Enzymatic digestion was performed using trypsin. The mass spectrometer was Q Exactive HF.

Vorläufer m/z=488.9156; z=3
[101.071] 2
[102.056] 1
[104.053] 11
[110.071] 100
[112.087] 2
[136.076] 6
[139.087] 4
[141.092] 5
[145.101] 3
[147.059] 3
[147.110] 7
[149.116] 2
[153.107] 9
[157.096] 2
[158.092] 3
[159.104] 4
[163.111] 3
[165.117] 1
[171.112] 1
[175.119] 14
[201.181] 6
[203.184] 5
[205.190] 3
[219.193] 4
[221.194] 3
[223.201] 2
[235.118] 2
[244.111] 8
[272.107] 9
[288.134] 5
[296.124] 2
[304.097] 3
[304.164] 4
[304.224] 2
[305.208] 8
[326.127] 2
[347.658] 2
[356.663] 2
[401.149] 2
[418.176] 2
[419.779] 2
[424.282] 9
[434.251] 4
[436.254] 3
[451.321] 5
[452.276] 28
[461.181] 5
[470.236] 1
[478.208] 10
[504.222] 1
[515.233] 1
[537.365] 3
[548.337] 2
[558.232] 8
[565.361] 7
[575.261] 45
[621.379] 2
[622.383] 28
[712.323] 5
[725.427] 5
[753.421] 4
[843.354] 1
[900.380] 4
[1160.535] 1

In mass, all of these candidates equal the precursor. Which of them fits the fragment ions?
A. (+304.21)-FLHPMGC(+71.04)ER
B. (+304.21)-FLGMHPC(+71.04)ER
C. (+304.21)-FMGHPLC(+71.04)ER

It is B, (+304.21)-FLGMHPC(+71.04)ER. Looking at matched b and y ions, we get 6 for A, 13 for B and 4 for C.

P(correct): 0.90
Marked peaks: imm. E at 102.056 | imm. M at 104.053 | imm. H at 110.071 | imm. R-17 at 112.087 | y1-17 at 158.092 | int(LG) at 171.112 | y1 at 175.119 | int(HP) at 235.118 | int(PC(+71.04)-28) at 244.111 | int(PC(+71.04)) at 272.107 | y4^2+ at 288.134 | int(C(+71.04)E) at 304.097 | y2 at 304.164 | int(GMH) at 326.127 | y5-18^2+ at 347.658 | y5^2+ at 356.663 | int(PC(+71.04)E) at 401.149 | a1 at 424.282 | b1 at 452.276 | y3-17 at 461.181 | y3 at 478.208 | a2 at 537.365 | y4-17 at 558.232 | b2 at 565.361 | y4 at 575.261 | b3 at 622.383 | y5 at 712.323 | a4 at 725.427 | b4 at 753.421 | y6 at 843.354 | y7 at 900.380